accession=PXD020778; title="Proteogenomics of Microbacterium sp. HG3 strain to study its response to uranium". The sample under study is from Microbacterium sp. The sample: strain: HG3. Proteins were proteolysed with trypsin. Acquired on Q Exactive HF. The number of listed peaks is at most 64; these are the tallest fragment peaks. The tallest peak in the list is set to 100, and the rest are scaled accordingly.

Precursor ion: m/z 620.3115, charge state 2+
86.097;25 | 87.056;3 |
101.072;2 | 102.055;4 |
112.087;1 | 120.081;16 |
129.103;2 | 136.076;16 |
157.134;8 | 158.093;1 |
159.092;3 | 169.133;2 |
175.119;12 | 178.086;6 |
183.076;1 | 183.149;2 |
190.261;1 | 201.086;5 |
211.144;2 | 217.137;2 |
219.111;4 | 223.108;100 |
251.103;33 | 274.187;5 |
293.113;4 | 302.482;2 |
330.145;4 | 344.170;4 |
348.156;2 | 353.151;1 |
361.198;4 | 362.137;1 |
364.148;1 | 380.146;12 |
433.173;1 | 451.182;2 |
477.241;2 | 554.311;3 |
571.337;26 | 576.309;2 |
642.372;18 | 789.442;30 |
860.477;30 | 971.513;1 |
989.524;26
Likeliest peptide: SYEAFAPIWR
Posterior probability: 0.99
Other candidates: none
Mods: none
Matched intensity: 92%
Backbone bonds with an ion: 7 of 9
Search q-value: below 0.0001
Neutral mass: 1238.608 Da
Explained peaks:
a2+	223.108
b2+	251.103
y7+	860.477
y6+	789.442
y4+	571.337
y8+	989.524
imm. L/I	86.097
y5+	642.372
imm. Y	136.076
imm. F	120.081
b3+	380.146
y1+	175.119
internal EA	201.086
internal EAF-H2O	330.145
y2+	361.198
y2-NH3+	344.170
internal AF	219.111
internal YE	293.113
imm. E	102.055
imm. W	159.092
y4-NH3+	554.311
internal EAF	348.156
internal PI-CO	183.149
internal PI	211.144
b4+	451.182
y8-H2O+	971.513
internal YEA	364.148
b3-H2O+	362.137
imm. R-NH3	112.087
internal EA-H2O	183.076
b4-H2O+	433.173
y1-NH3+	158.093